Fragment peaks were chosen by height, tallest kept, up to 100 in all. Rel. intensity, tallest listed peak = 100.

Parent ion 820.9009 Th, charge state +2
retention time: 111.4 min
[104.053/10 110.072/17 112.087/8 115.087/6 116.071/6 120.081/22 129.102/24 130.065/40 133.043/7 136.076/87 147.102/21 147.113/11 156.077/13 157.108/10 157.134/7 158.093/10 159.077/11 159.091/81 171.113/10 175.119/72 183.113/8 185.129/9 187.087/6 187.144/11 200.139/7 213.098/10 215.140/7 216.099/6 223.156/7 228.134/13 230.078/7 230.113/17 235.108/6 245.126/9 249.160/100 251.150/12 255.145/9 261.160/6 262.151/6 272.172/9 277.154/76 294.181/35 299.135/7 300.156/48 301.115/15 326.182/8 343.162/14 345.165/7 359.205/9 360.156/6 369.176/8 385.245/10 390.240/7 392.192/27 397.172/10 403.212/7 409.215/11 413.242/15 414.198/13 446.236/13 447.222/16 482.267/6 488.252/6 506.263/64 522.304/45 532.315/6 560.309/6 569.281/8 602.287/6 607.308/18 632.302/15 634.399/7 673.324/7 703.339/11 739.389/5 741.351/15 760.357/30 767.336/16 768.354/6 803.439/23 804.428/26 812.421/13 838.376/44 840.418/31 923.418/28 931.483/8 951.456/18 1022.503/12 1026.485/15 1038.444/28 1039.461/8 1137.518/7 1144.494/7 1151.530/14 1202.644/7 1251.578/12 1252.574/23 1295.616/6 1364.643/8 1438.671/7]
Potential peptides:
1. LYLNDAIAC(+57.02)TPDFK, probability 0.99
Mods: carbamidomethylation on C9 | Chemical formula: C74H113N17O23S | Mass error: -2.6 ppm | Matched intensity: 42% | Bond coverage: 12 of 13 | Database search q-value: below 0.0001 | Protein match: Uncharacterized protein (CHLRE_06g308000v5, A0A2K3DRH4) | Position in protein: 628-641 | Order taken from the database: L1-Y2
Fragment annotation: Imm-F 120.081 | y1-H2O 129.102 | Imm-C(cam) 133.043 | Imm-Y 136.076 | y1 147.113 | a2 249.160 | b2 277.154 | y2 294.181 | int DAI 300.156 | int NDA 301.115 | int LND 343.162 | int PDF 360.156 | b3 390.240 | y3 409.215 | int LNDA 414.198 | y4-H2O 488.252 | y4 506.263 | b5-NH3 602.287 | y5 607.308 | b6-NH3 673.324 | y6 767.336 | b7 803.439 | y7 838.376 | y8 951.456 | y9 1022.503 | y10 1137.518 | y11 1251.578 | y12 1364.643

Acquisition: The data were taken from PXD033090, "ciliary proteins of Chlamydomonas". Sample source (organism): Chlamydomonas reinhardtii. Experimental condition: strain: 21gr (CC-1690, mt+); genotype: wild type; material: cilia. The digesting enzyme was trypsin. Acquisition: HCD on Q Exactive HF.